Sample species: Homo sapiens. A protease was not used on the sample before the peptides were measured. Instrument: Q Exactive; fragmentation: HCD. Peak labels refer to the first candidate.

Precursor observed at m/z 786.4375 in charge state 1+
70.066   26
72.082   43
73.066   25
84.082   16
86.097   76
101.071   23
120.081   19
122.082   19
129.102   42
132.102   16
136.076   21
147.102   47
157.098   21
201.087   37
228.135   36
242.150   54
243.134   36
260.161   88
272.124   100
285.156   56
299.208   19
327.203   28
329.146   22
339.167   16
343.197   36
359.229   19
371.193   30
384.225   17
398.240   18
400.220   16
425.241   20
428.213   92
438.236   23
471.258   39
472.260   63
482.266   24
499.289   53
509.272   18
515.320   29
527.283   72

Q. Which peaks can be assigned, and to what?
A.
* 132.102 = y1 +L
* 260.161 = y2 +Q
* 359.229 = y3 +V
* 515.320 = y5 +VG
* 201.087 = b2 +AE
* 272.124 = b3 +A
* 371.193 = b4 +V
* 428.213 = b5 +G
* 527.283 = b6 +V
* 242.150 = y2-H2O
* 398.240 = y4-H2O
* 509.272 = b6-H2O
* 343.197 = a4
* 400.220 = a5
* 499.289 = a6
* 129.102 = internal VG-CO
* 157.098 = internal VG
* 228.135 = internal VQ
* 285.156 = internal GVQ
* 327.203 = internal AVGV
* 384.225 = internal VGVQ
* 72.082 = immonium V
* 86.097 = immonium L/I
* 101.071 = immonium Q

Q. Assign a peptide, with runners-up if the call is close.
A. AEAVGVQL
Estimated confidence: confident, 99%

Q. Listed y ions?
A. y1, y2, y3 and y5.